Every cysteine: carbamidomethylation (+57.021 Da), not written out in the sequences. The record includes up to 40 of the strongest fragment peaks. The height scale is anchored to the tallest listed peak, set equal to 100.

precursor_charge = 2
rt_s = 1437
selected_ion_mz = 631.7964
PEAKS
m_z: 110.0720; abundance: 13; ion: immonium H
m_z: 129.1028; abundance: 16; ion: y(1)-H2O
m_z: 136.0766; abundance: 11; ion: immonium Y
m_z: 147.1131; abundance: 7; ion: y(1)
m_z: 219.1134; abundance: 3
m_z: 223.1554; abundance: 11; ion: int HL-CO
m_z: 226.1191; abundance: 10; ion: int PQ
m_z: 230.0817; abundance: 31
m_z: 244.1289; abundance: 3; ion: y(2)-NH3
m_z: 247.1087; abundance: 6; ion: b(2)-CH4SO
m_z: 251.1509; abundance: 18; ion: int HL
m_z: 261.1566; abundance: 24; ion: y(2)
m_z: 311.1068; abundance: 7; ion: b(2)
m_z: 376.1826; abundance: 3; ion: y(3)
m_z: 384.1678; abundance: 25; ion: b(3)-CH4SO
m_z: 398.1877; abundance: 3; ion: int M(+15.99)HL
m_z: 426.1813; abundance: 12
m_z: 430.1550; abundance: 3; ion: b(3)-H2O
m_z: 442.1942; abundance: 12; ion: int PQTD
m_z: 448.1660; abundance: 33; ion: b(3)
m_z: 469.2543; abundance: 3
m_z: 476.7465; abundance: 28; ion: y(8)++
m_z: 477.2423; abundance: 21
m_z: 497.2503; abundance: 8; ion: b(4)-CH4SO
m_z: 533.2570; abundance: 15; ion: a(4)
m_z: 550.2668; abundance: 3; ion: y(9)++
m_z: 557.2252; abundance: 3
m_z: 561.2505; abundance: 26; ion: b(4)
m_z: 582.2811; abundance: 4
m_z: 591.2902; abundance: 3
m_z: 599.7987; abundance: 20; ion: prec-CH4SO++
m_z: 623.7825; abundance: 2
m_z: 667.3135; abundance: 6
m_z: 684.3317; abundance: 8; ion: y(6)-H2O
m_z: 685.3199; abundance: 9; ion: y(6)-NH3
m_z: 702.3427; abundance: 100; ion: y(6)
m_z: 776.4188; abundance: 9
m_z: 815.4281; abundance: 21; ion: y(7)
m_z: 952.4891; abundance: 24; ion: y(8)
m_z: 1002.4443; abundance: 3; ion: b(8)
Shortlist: {"YM(+15.99)HLPQTDNK": "firm, 99%"}
PTMs: oxidation on M2
Formula: C54H83N15O18S
Explained intensity: 83%
Bonds covered: 7 of 9
From protein: DNA-directed RNA polymerase II subunit RPB1 (POLR2A, P24928)
Protein positions: 1308-1317
Organism: Homo sapiens
Precursor neutral mass: 1261.578 Da

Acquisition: The sample comes from Homo sapiens. Peptide fragmentation: HCD.